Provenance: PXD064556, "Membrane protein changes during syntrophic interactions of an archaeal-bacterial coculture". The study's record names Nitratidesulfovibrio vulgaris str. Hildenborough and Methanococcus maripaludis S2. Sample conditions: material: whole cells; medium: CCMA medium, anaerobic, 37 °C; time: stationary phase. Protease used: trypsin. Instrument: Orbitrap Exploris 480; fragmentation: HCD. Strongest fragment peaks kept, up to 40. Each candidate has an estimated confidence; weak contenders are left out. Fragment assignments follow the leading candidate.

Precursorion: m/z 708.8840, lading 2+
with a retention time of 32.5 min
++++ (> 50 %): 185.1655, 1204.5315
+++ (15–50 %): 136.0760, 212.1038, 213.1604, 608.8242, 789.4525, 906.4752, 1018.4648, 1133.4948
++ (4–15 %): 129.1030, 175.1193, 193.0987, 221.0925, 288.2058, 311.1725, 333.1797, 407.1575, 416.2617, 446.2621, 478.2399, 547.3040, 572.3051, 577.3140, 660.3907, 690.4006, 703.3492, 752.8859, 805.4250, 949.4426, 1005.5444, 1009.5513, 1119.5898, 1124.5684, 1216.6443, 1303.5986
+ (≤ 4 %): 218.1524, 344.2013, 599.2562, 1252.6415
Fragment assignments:
y1 +R: 175.1193
y4 +TMA: 478.2399
y5 +V: 577.3140
y6 +I: 690.4006
y7 +D: 805.4250
y8 +T: 906.4752
y9 +V: 1005.5444
y10 +N: 1119.5898
y11 +P: 1216.6443
y11++: 608.8242
PNV internal: 311.1725
Assignment: LSPNVTDIVTMAR (prob. 0.99)
Modifications: none; Chemical formula: C60H105N17O20S; Theoretical neutral mass: 1415.7442 Da; Bond coverage: 9 of 12; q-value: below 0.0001; Organism: Nitratidesulfovibrio vulgaris; Neutral mass: 1415.753 Da